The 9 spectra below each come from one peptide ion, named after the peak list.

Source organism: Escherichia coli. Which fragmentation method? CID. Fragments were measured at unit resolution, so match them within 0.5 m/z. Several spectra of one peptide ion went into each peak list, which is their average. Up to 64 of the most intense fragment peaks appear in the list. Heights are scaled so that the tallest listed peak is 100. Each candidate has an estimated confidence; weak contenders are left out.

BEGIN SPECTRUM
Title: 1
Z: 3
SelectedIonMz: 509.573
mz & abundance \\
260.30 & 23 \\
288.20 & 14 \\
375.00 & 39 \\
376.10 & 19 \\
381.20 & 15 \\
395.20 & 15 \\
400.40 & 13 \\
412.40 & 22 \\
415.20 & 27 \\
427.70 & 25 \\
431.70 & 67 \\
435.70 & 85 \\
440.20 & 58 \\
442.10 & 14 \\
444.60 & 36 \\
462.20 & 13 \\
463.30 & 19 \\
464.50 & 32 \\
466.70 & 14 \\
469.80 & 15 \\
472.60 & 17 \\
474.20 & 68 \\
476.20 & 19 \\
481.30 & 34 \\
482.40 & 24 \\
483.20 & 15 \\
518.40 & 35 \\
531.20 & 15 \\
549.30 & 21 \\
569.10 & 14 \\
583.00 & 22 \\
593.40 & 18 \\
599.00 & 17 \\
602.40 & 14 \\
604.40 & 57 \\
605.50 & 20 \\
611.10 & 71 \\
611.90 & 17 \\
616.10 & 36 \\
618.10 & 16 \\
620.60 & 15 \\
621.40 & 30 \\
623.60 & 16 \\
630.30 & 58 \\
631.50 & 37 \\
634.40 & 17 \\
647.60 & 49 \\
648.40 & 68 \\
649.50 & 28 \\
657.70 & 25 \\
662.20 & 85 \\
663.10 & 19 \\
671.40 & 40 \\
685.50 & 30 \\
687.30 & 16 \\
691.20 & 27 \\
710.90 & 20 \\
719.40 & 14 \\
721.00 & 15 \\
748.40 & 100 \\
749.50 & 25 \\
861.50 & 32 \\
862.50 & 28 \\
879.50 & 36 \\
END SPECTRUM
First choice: ADTGFGVMTEEELK [very high]
Backbone bonds with an ion: 7 of 13
Protein: Bifunctional protein HldE (hldE, P76658)
Taxon: Escherichia coli
Peak assignments:
m/z 260.30: y(2)
m/z 288.20: b(3)
m/z 375.00: y(6)^2
m/z 440.20: y(7)^2
m/z 518.40: y(4)
m/z 549.30: b(6)
m/z 620.60: y(11)^2
m/z 634.40: b(12)^2
m/z 647.60: y(5)
m/z 648.40: b(7)
m/z 649.50: b(7) isotope
m/z 748.40: y(6)
m/z 749.50: y(6) isotope
m/z 879.50: y(7)

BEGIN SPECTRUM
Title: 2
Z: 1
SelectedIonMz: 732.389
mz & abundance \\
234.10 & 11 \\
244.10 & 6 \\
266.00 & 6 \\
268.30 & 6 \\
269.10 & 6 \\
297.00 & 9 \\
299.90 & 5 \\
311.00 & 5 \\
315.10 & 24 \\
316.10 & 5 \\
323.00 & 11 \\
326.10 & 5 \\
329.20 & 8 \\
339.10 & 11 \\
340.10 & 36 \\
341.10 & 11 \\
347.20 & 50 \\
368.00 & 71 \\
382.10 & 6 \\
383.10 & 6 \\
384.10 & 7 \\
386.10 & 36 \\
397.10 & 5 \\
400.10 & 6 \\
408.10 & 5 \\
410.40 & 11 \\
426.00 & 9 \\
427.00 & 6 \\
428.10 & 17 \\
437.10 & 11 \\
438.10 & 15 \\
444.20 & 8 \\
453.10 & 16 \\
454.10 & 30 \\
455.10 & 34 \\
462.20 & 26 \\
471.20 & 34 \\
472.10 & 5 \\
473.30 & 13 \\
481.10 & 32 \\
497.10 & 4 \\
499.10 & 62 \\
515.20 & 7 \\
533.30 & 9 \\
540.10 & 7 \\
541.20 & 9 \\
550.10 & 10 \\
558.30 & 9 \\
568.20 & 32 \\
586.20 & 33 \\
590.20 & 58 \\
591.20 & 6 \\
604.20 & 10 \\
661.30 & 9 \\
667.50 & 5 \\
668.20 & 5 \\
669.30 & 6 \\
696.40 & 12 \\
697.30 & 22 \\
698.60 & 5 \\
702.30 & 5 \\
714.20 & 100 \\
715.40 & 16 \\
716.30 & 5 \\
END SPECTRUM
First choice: AAGADISK [very high]
Backbone bonds with an ion: 7 of 7
Protein: DNA-binding protein HU-beta (hupB, P0ACF4)
Taxon: Escherichia coli
Peak assignments:
m/z 234.10: y(2)
m/z 347.20: y(3)
m/z 368.00: b(5)-18
m/z 386.10: b(5)
m/z 462.20: y(4)
m/z 471.20: a(6)
m/z 481.10: b(6)-18
m/z 499.10: b(6)
m/z 533.30: y(5)
m/z 558.30: a(7)
m/z 568.20: b(7)-18
m/z 586.20: b(7)
m/z 590.20: y(6)
m/z 591.20: y(6) isotope
m/z 661.30: y(7)

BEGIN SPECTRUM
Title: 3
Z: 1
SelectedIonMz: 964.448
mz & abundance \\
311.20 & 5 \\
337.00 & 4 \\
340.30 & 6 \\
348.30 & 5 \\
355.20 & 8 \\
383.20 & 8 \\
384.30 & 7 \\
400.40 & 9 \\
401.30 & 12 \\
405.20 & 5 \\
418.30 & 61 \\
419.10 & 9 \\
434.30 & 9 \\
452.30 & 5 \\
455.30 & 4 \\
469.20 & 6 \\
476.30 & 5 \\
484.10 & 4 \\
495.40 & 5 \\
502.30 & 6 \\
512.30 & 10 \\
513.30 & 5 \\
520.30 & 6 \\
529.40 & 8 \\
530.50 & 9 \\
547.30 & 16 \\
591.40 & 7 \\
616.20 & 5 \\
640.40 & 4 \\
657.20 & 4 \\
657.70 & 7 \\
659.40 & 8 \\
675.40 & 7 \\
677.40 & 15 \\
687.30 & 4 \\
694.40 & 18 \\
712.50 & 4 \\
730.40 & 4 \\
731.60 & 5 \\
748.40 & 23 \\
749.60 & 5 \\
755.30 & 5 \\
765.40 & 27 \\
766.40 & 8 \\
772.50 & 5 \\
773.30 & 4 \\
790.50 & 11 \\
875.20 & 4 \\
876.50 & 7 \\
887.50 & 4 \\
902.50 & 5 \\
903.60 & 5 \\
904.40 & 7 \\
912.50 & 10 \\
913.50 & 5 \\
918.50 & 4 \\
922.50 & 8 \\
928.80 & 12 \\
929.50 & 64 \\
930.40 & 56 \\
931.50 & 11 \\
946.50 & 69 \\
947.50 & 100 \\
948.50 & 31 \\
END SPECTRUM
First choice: AQAFEQDR [very high]
Backbone bonds with an ion: 3 of 7
Protein: Chaperone protein Skp (skp, P0AEU7)
Taxon: Escherichia coli
Peak assignments:
m/z 400.40: b(4)-18 or y(3)-18
m/z 401.30: y(3)-17
m/z 418.30: y(3) or b(4)
m/z 529.40: b(5)-18 or y(4)-18
m/z 547.30: b(5) or y(4)
m/z 677.40: y(5)-17
m/z 694.40: y(5)
m/z 748.40: y(6)-17
m/z 749.60: y(6)-17 isotope
m/z 765.40: y(6)
m/z 766.40: y(6) isotope
m/z 790.50: b(7)
m/z 946.50: precursor-18
m/z 947.50: precursor-17

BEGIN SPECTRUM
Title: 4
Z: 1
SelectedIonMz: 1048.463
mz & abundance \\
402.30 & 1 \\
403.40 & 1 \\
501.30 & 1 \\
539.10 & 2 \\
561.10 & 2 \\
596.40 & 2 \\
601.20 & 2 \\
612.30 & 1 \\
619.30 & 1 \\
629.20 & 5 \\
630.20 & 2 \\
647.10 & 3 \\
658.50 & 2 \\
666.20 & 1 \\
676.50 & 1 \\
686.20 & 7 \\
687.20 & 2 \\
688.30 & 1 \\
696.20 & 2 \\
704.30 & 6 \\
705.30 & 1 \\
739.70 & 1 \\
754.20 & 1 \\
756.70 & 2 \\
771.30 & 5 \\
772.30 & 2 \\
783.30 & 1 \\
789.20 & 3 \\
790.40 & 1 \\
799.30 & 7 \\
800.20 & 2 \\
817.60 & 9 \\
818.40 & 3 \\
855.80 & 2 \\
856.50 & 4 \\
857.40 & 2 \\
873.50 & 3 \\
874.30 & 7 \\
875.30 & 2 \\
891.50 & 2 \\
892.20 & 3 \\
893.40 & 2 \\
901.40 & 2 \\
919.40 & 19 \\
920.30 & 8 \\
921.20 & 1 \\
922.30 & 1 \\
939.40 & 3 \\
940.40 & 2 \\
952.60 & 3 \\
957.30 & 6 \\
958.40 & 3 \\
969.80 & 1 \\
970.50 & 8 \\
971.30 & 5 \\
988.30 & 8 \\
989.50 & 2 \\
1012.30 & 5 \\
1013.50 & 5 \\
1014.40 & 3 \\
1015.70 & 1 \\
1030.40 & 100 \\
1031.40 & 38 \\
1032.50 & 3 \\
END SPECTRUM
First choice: EYC[+57.0215]GHGIGR [very high]
Backbone bonds with an ion: 2 of 8
Protein: Methionine aminopeptidase (map, P0AE18)
Taxon: Escherichia coli
Peak assignments:
m/z 817.60: b(7)
m/z 818.40: b(7) isotope
m/z 919.40: y(8)
m/z 920.30: y(8) isotope
m/z 1030.40: precursor-18

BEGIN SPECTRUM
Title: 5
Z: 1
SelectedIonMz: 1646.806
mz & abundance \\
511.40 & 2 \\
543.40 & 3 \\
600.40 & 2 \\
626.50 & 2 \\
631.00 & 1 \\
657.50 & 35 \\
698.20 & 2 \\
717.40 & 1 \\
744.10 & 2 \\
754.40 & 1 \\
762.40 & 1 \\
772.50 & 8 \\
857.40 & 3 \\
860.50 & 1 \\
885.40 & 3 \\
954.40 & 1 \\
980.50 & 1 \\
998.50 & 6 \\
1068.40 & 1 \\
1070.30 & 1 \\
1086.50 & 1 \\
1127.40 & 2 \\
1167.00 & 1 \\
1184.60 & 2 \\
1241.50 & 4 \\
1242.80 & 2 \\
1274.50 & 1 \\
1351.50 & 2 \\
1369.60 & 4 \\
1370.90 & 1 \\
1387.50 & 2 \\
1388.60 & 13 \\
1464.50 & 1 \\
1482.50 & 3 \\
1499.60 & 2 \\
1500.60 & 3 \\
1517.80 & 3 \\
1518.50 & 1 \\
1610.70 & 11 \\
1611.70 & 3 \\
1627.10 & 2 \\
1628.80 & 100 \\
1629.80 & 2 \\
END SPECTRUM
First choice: EEFGGELIDGGPWLK [very high]
Backbone bonds with an ion: 6 of 14
Protein: Isocitrate dehydrogenase [NADP] (icd, P08200)
Taxon: Escherichia coli
Peak assignments:
m/z 657.50: y(6)
m/z 772.50: y(7)
m/z 857.40: b(8)-18
m/z 885.40: y(8)
m/z 998.50: y(9)
m/z 1369.60: b(13)-18
m/z 1388.60: y(13)
m/z 1482.50: b(14)-18
m/z 1517.80: y(14)
m/z 1628.80: precursor-18

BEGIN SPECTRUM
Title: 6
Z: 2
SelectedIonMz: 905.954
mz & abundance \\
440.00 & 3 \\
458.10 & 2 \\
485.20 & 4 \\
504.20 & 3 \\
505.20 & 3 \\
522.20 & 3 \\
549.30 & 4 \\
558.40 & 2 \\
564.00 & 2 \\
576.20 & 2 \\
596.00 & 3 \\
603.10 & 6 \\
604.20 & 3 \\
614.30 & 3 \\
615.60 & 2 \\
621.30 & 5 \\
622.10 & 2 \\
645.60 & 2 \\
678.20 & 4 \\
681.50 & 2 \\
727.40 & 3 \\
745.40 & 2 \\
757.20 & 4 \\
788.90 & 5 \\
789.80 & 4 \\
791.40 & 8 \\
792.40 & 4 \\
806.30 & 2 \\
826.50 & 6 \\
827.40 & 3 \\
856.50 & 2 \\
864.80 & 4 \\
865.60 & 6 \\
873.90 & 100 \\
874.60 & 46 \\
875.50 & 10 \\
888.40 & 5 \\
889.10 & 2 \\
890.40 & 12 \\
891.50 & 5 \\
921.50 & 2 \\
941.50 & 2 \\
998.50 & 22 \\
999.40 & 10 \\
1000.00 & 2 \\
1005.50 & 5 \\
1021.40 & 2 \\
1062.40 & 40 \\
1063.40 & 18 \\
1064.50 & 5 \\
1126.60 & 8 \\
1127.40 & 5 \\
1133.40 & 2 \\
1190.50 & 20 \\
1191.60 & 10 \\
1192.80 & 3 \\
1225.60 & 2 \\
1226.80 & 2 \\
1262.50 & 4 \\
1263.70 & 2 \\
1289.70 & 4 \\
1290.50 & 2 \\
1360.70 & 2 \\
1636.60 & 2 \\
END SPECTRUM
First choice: AYSEAVKGDVLEM[+15.9949]NIR [very high]
Backbone bonds with an ion: 11 of 15
Protein: Probable quinol monooxygenase YgiN (ygiN, P0ADU2)
Taxon: Escherichia coli
Peak assignments:
m/z 504.20: b(5)-18
m/z 522.20: b(5)
m/z 549.30: y(4)
m/z 596.00: y(10)^2
m/z 621.30: b(6)
m/z 678.20: y(5)
m/z 745.40: y(13)^2
m/z 788.90: y(14)^2
m/z 791.40: y(6)
m/z 792.40: y(6) isotope
m/z 806.30: b(8)
m/z 890.40: y(7)
m/z 891.50: y(7) isotope
m/z 921.50: b(9)
m/z 1005.50: y(8)
m/z 1062.40: y(9)
m/z 1063.40: y(9) isotope
m/z 1190.50: y(10)
m/z 1191.60: y(10) isotope
m/z 1262.50: b(12)
m/z 1263.70: b(12) isotope
m/z 1289.70: y(11)
m/z 1290.50: y(11) isotope
m/z 1360.70: y(12)

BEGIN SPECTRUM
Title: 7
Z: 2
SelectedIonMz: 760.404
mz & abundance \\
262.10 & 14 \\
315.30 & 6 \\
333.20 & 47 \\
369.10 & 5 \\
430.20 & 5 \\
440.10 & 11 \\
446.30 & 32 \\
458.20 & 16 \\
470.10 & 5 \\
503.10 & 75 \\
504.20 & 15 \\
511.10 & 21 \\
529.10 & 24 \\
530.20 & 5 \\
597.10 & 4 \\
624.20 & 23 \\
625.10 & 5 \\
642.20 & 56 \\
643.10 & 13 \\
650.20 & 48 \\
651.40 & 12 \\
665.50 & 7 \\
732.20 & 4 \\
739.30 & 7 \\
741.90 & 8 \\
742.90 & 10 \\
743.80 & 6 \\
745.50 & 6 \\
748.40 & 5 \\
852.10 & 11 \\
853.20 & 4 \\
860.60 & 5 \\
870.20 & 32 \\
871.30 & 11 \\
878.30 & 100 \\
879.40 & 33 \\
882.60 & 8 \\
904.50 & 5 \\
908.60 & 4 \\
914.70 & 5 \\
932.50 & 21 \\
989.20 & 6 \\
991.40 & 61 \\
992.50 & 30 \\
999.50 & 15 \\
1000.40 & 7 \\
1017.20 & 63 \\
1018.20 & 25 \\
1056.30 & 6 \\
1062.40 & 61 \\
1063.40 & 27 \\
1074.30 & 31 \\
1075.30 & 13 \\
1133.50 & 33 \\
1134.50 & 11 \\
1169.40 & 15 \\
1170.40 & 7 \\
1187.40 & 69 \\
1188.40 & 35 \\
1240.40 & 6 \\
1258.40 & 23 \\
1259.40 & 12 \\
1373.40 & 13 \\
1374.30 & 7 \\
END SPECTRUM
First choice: GDTLAAIDLFGIADK [very high]
Backbone bonds with an ion: 10 of 14
Protein: Phosphoglycerate kinase (pgk, P0A799)
Taxon: Escherichia coli
Peak assignments:
m/z 262.10: y(2)
m/z 333.20: y(3)
m/z 369.10: b(4)-18
m/z 430.20: a(5)
m/z 440.10: b(5)-18
m/z 446.30: y(4)
m/z 458.20: b(5)
m/z 503.10: y(5)
m/z 504.20: y(5) isotope
m/z 511.10: b(6)-18
m/z 529.10: b(6)
m/z 530.20: b(6) isotope
m/z 624.20: b(7)-18
m/z 625.10: b(7)-18 isotope
m/z 642.20: b(7)
m/z 643.10: b(7) isotope
m/z 650.20: y(6)
m/z 739.30: b(8)-18
m/z 852.10: b(9)-18
m/z 853.20: b(9)-18 isotope
m/z 870.20: b(9)
m/z 871.30: b(9) isotope
m/z 878.30: y(8)
m/z 879.40: y(8) isotope
m/z 991.40: y(9)
m/z 992.50: y(9) isotope
m/z 999.50: b(10)-18
m/z 1000.40: b(10)-18 isotope
m/z 1017.20: b(10)
m/z 1018.20: b(10) isotope
m/z 1056.30: b(11)-18
m/z 1062.40: y(10)
m/z 1063.40: y(10) isotope
m/z 1074.30: b(11)
m/z 1075.30: b(11) isotope
m/z 1133.50: y(11)
m/z 1134.50: y(11) isotope
m/z 1169.40: b(12)-18
m/z 1170.40: b(12)-18 isotope
m/z 1187.40: b(12)
m/z 1188.40: b(12) isotope
m/z 1240.40: b(13)-18
m/z 1258.40: b(13)
m/z 1259.40: b(13) isotope
m/z 1373.40: b(14)
m/z 1374.30: b(14) isotope

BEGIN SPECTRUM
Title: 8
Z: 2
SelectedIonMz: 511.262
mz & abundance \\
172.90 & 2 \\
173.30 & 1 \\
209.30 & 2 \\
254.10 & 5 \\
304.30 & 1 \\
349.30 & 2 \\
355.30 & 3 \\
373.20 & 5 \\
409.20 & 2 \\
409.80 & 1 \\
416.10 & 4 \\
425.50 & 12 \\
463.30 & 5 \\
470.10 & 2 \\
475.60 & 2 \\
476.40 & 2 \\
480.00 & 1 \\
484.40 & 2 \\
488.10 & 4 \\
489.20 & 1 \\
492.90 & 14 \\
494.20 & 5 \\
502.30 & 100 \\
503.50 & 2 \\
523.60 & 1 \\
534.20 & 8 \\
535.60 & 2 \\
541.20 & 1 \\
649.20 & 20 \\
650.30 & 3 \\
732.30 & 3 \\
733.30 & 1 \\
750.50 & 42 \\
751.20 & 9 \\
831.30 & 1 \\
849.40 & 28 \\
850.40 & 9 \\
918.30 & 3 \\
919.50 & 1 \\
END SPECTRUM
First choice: ATVTDANTTK [very high]
Backbone bonds with an ion: 6 of 9
Protein: Flagellin (fliC, P04949)
Taxon: Escherichia coli
Peak assignments:
m/z 172.90: b(2)
m/z 254.10: b(3)-18
m/z 349.30: y(3)
m/z 355.30: b(4)-18
m/z 373.20: b(4)
m/z 425.50: y(8)^2
m/z 463.30: y(4)
m/z 488.10: b(5)
m/z 489.20: b(5) isotope
m/z 502.30: precursor-18^2
m/z 534.20: y(5)
m/z 649.20: y(6)
m/z 650.30: y(6) isotope
m/z 732.30: y(7)-18
m/z 750.50: y(7)
m/z 849.40: y(8)
m/z 850.40: y(8) isotope

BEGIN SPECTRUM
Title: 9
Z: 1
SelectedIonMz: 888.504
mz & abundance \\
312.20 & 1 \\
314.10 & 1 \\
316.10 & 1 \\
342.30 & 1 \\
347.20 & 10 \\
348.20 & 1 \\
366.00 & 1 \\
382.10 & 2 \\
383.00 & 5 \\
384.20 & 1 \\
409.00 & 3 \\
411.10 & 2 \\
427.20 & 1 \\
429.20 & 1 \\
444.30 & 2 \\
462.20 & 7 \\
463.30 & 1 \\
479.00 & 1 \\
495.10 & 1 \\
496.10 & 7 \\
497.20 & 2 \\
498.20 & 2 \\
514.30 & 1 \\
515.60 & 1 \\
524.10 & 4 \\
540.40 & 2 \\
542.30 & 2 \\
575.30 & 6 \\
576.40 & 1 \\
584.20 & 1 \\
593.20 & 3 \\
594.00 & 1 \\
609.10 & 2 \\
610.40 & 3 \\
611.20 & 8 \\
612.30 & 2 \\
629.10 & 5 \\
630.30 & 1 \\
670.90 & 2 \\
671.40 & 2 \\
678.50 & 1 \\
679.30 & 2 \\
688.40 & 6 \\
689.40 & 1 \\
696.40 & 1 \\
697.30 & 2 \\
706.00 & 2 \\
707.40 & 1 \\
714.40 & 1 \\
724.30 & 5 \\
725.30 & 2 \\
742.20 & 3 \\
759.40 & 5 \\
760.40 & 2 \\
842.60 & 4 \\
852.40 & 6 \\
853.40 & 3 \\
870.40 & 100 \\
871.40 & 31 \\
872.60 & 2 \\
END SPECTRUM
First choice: EALLDSLK [very high]
Backbone bonds with an ion: 5 of 7
Protein: Methylglyoxal reductase DkgA (dkgA, Q46857)
Taxon: Escherichia coli
Peak assignments:
m/z 347.20: y(3)
m/z 462.20: y(4)
m/z 463.30: y(4) isotope
m/z 575.30: y(5)
m/z 576.40: y(5) isotope
m/z 688.40: y(6)
m/z 689.40: y(6) isotope
m/z 724.30: b(7)-18
m/z 725.30: b(7)-18 isotope
m/z 759.40: y(7)
m/z 760.40: y(7) isotope
m/z 870.40: precursor-18